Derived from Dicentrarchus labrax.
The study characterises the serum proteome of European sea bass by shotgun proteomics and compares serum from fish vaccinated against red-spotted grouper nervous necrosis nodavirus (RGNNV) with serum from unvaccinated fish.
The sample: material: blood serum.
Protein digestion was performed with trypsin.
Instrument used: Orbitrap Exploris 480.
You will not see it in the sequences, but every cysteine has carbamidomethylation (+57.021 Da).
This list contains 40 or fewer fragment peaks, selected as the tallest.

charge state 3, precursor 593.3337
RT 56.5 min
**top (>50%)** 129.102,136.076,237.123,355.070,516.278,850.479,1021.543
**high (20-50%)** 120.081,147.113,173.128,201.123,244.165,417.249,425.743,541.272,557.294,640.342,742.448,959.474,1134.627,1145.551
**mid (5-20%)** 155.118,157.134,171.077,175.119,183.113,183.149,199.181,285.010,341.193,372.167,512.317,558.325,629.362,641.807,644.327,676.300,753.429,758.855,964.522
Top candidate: LSTSAAILGNPLVAEHGK [high, 99%]
Elemental formula: C78H132N22O25; Calculated mass: 1776.9734 Da; Precursor error: +3.3 ppm; Matched intensity: 38%; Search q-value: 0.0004; Measured neutral mass: 1776.979 Da; Residues the ladder does not order: L1-S2, T3-I7, A14-E15, H16-G17
Peak labels: y1-H2O = 129.10; y1 = 147.11; a2 = 173.13; b2-H2O = 183.11; b2 = 201.12; y3 = 341.19; y8++ = 425.74; y5 = 541.27; y6 = 640.34; y7 = 753.43; y8 = 850.48; y9 = 964.52; y10 = 1021.54; y11 = 1134.63